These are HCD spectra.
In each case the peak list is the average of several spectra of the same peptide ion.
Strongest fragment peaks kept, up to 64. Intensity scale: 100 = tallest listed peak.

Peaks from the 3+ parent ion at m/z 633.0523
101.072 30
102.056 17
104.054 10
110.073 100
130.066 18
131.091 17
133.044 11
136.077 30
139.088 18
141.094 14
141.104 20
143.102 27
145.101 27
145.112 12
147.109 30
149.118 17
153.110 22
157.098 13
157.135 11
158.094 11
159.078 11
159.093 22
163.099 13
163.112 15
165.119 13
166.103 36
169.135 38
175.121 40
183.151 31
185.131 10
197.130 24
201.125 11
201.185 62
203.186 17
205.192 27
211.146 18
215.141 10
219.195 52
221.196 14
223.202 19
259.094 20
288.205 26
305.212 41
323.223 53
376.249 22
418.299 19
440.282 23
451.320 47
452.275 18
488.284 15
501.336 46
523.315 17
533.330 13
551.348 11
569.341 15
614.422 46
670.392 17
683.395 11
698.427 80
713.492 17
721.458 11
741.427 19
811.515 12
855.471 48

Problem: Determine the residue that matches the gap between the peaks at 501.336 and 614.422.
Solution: The residue matching the gap of 113.086 is leucine or isoleucine (L/I), residue mass 113.084.

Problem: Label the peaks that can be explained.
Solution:
| m/z | ion |
|---|---|
| 698.427 | y6 |
| 614.422 | b3 |
| 501.336 | b2 |
| 305.212 | cleaved tag |
| 175.121 | y1 |
| 101.072 | imm. Q |
| 288.205 | y2 |
| 713.492 | b4 |
| 102.056 | imm. E |
| 488.284 | y4 |
| 811.515 | y7 |
| 158.094 | y1-NH3 |

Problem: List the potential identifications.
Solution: (itraq8)-PVIVTGSQIPLAELR - 99%